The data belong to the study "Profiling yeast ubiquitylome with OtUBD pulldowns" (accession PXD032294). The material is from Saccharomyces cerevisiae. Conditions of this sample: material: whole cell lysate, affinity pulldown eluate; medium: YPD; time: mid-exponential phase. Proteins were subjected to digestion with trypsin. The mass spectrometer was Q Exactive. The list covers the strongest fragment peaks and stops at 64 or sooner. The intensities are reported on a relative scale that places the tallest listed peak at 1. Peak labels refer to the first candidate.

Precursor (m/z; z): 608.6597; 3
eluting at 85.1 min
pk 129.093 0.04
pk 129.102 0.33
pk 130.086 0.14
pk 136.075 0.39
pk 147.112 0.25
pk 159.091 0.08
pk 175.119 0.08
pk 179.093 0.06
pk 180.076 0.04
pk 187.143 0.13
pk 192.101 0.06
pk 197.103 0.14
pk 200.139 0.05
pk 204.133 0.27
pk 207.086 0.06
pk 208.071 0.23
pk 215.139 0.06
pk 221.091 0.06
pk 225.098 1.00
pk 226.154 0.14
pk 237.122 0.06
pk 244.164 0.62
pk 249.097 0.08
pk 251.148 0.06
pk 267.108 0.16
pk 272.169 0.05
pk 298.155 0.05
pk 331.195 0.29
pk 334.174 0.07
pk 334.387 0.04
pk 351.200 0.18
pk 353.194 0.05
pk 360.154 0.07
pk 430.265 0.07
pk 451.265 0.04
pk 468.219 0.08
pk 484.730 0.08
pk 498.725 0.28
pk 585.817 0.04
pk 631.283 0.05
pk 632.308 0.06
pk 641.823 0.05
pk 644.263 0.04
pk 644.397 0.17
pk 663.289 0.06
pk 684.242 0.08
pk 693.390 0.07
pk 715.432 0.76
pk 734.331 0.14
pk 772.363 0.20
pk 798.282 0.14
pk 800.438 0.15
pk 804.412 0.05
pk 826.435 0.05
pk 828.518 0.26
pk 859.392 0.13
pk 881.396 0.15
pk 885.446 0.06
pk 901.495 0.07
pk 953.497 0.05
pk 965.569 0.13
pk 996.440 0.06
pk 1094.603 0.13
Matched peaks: 129.10 = y1-H2O; 130.09 = y1-NH3; 136.08 = immonium Y; 147.11 = y1; 187.14 = int. TL-CO; 197.10 = a2; 207.09 = b2-H2O; 215.14 = int. TL; 225.10 = b2; 226.15 = y2-H2O; 244.16 = y2; 249.10 = int. EH-H2O; 251.15 = int. HI; 267.11 = int. EH; 331.20 = y3; 353.19 = b3; 430.27 = y4; 468.22 = b4; 498.73 = b8++; 631.28 = b5; 632.31 = b11-H2O++; 644.40 = y6; 715.43 = y7; 800.44 = y14++; 828.52 = y8; 859.39 = b7; 965.57 = y9; 996.44 = b8
Leading candidate: SHKDYVEHIATLVSPK - 0.99
Monoisotopic mass: 1822.9577 Da | Precursor error: -0.3 ppm | Cleavages seen: 12 of 15 | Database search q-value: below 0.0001 | Protein: Alpha-1,2-mannosyltransferase MNN2 (MNN2, P38069) | Position in protein: 150-165 | Species: Saccharomyces cerevisiae | Precursor neutral mass: 1822.957 Da